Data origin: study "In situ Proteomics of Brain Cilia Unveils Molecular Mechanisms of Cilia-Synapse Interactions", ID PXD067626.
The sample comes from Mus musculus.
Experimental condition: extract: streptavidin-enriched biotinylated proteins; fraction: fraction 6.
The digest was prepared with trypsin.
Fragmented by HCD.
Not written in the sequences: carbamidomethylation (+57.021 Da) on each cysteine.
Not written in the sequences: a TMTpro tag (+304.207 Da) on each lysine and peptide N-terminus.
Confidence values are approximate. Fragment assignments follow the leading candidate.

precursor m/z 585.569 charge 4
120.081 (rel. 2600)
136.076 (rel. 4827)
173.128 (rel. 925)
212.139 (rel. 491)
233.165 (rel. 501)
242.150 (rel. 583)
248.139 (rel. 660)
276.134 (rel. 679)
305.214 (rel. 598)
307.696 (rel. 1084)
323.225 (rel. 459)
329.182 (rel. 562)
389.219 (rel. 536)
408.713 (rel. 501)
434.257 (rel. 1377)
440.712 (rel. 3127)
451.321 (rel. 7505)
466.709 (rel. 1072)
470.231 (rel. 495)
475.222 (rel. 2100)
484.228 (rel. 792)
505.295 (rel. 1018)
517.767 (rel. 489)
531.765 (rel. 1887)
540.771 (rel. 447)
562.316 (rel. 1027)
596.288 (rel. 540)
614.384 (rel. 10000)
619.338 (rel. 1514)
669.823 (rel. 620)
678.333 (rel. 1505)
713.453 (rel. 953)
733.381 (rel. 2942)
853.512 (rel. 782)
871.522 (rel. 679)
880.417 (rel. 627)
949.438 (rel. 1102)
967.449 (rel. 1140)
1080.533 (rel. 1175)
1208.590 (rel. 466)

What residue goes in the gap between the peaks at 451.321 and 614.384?
The interval measures 163.063 and matches tyrosine (Y), residue mass 163.063.

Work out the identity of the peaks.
{"immonium F": 120.08, "immonium Y": 136.08, "int IQ": 242.15, "int QF-CO": 248.14, "int QF": 276.13, "tag ion": 305.21, "y2 2+": 307.70, "int SIQ": 329.18, "int IQF": 389.22, "b1": 434.26, "y1": 451.32, "b2": 505.30, "b3": 562.32, "y2": 614.38, "b4": 619.34, "y3": 713.45, "b5": 733.38, "y5-H2O": 853.51, "y5": 871.52, "b6": 880.42, "b7-H2O": 949.44, "b7": 967.45, "b8": 1080.53, "b9": 1208.59}

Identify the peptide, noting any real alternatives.
1) EAGGNM(ox)SIQFLGTVYK [99%]

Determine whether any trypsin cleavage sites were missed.
No missed sites.